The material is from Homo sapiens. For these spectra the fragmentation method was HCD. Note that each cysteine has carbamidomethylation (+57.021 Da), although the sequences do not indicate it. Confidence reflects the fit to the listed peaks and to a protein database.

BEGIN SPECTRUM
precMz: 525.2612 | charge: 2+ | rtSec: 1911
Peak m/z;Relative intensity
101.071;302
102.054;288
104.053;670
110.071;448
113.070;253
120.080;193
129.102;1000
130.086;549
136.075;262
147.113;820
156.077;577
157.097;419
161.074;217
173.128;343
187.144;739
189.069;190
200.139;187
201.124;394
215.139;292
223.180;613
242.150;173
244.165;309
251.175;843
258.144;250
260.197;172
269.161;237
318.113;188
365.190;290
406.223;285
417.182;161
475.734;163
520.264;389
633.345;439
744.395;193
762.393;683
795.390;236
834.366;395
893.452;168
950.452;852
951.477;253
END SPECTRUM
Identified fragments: 156.077 [y_1 +H], 269.161 [y_2 +L], 406.223 [y_3 +H], 520.264 [y_4 +N], 633.345 [y_5 +I], 762.393 [y_6 +E], 950.452 [y_8 +GM], 475.734 [y_8^2], 157.097 [b_2 +VG], 417.182 [b_4 +ME], 129.102 [a_2], 161.074 [int GM-CO], 189.069 [int GM], 318.113 [int GME], 102.054 [imm(E)], 104.053 [imm(M)], 110.071 [imm(H)]
Shortlist: {"VGMEINHLH": 0.99}
Mods: none; Chemical formula: C45H72N14O13S; Calculated mass: 1048.5124 Da; Error: -4.3 ppm; Protein match: SEC23-interacting protein (SEC23IP, Q9Y6Y8); Location: 555-563; Protein's organism: Homo sapiens; Observed mass: 1048.508 Da